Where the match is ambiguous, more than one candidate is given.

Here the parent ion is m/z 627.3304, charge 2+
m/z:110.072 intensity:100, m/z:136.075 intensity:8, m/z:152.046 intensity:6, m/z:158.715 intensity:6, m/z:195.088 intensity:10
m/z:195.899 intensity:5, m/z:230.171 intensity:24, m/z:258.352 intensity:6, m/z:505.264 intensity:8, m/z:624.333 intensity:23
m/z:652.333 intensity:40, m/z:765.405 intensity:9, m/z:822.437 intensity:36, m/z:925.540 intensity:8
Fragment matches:
| m/z | ion |
|---|---|
| 505.26 | b3 +(tmt)-SMG |
| 652.33 | b4 +F |
| 765.41 | b5 +I |
| 822.44 | b6 +G |
| 195.09 | internal GH |
| 110.07 | imm. H |
| 136.08 | imm. Y |
| 230.17 | intact tag |
Peptide: (tmt)-SMGFIGHYL [confident, 98%]
PTMs: a TMT 6/10/11-plex tag on the N-terminus; Molecular formula: C56[13C]4H89N12[15N]O14S; Calculated monoisotopic mass: 1252.6477 Da; Mass error: -1.2 ppm; Intensity explained: 81%; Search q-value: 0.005; Protein: ATP-citrate synthase (ACLY, P53396); Position in protein: 1066-1074; Species: Homo sapiens; Precursor neutral mass: 1252.646 Da; Order taken from the database: S1-G3, H7-L9

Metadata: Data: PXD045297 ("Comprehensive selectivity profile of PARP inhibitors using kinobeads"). Sample origin: Homo sapiens. Lysate mix (HEK293, K-562, placenta, HepG2) incubated with kinobeads and inhibitor dose series (30 uM start, 5-fold dilution); TMT labelled, no offline fractionation, Orbitrap LC-MS/MS. Experimental condition: material: lysate mix of HEK293, K-562, HepG2 cells and placenta; method: kinobeads pull-down, TMT labelled. Protein digestion was performed with trypsin.